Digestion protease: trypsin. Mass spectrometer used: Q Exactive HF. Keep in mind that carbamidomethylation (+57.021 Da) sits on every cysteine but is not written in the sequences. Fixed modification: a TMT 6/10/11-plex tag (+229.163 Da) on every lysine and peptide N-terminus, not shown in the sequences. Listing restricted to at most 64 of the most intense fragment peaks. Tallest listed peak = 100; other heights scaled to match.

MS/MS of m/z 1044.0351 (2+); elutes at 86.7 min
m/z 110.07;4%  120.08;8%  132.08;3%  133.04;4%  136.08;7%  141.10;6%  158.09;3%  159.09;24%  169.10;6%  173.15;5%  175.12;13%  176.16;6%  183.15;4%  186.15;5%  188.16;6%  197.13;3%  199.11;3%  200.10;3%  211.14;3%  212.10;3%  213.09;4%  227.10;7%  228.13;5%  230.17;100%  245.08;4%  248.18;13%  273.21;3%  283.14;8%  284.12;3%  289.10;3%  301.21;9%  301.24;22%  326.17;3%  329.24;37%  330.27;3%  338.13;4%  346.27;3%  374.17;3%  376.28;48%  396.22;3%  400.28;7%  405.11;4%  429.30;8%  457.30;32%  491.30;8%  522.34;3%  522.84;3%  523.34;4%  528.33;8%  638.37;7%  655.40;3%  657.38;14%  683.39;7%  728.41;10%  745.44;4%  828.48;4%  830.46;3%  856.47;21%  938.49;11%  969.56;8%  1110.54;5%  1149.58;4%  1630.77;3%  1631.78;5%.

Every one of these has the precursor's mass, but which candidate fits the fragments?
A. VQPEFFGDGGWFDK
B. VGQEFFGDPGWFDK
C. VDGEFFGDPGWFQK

Answer: A (VQPEFFGDGGWFDK).

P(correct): 0.99
Fragment ions: 230.17 (intact tag); 376.28 (y1); 329.24 (b1); 457.30 (b2); 159.09 (W immonium); 301.24 (a1); 938.49 (y6); 120.08 (F immonium); 491.30 (y2); 429.30 (a2); 638.37 (y3); 683.39 (b4); 1631.78 (y12 iso1); 1110.54 (y8); 1149.58 (b8); 830.46 (b5); 374.17 (PEF internal); 1630.77 (y12); 655.40 (a4)